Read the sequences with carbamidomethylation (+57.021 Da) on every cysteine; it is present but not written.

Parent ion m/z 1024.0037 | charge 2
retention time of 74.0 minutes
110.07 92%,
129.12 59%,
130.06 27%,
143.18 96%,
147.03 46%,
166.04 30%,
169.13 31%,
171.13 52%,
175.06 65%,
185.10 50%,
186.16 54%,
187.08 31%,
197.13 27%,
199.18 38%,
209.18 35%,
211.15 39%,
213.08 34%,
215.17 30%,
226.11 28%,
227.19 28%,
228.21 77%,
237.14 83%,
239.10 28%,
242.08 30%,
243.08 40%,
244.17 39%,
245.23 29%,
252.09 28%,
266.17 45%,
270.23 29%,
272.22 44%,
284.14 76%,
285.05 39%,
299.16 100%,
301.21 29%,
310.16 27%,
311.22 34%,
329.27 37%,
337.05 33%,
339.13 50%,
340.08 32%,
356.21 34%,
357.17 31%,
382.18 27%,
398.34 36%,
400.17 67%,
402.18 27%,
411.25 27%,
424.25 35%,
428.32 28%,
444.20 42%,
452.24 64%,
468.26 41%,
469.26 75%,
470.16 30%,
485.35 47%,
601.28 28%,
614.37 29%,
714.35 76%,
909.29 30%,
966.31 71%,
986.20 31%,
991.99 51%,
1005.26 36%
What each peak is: 175.06 (y1 +R), 444.20 (y4 +IGV), 237.14 (b2 +VH), 400.17 (b3 +Y), 382.18 (b3-H2O), 209.18 (a2), 110.07 (H immonium)
Top candidate: VHYCFFNLGGAAHEIGVR
Certainty: strong
Modified residues: only the fixed ones
Chemical formula: C93H135N27O24S
Monoisotopic mass: 2045.9894 Da
Explained intensity: 15%
Measured neutral mass: 2045.993 Da
Order taken from the database: V1-H2, C4-E14, I15-V17

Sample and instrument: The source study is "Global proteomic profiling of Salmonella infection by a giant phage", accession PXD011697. Sample organism: Salmonella phage SPN3US. Sample conditions: material: cells; medium: M9CA medium with glucose. The proteins had been digested by trypsin. Spectrometer: Orbitrap Fusion Lumos. MS2 resolution: low (0.5 m/z tolerance).